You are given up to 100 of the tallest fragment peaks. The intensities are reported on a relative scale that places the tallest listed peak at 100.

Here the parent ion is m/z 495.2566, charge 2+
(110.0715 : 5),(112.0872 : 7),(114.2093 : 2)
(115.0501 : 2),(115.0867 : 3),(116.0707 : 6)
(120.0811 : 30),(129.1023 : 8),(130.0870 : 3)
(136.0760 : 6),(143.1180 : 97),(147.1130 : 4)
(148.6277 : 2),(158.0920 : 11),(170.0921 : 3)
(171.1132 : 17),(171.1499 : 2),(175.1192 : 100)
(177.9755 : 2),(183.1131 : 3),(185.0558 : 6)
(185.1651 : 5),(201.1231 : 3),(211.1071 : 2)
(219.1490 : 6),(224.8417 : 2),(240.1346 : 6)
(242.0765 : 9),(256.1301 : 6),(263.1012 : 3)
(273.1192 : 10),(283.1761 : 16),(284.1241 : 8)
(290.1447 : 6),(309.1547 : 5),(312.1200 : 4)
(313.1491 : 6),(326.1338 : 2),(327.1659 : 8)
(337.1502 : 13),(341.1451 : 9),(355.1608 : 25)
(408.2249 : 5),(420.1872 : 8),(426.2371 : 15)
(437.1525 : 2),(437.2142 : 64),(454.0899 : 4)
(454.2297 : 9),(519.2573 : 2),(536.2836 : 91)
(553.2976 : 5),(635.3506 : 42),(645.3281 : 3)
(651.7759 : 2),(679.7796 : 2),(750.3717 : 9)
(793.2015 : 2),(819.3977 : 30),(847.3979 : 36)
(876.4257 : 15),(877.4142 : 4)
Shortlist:
* GIS(-18.01)DVVFDR, 75%
* GISD(-18.01)VVFDR, 10%
The peaks do not settle the modification site.
Source protein: Large ribosomal subunit protein uL18 (rplR, P46899)
Location: 89-97
Species: Bacillus subtilis
Precursor neutral mass: 988.499 Da
Annotation (best match): {"175.12": "y1", "290.14": "y2", "437.21": "y3", "536.28": "y4", "635.35": "y5", "750.37": "y6", "819.40": "y7", "171.11": "b2", "240.13": "b3", "355.16": "b4", "454.23": "b5", "553.30": "b6", "158.09": "y1-17", "273.12": "y2-17", "420.19": "y3-17", "519.26": "y4-17", "337.15": "b4-18", "143.12": "a2", "327.17": "a4", "426.24": "a5", "183.11": "int IS(-18.01)", "185.06": "int S(-18.01)D", "263.10": "int FD", "284.12": "int S(-18.01)DV", "112.09": "R-17 immonium", "120.08": "F immonium"}

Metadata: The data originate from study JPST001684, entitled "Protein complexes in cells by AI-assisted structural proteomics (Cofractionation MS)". Source organism: Bacillus subtilis subsp. subtilis str. 168. Conditions of this sample: strain: 168. Digestion was done with trypsin. The measurements were made on Q Exactive.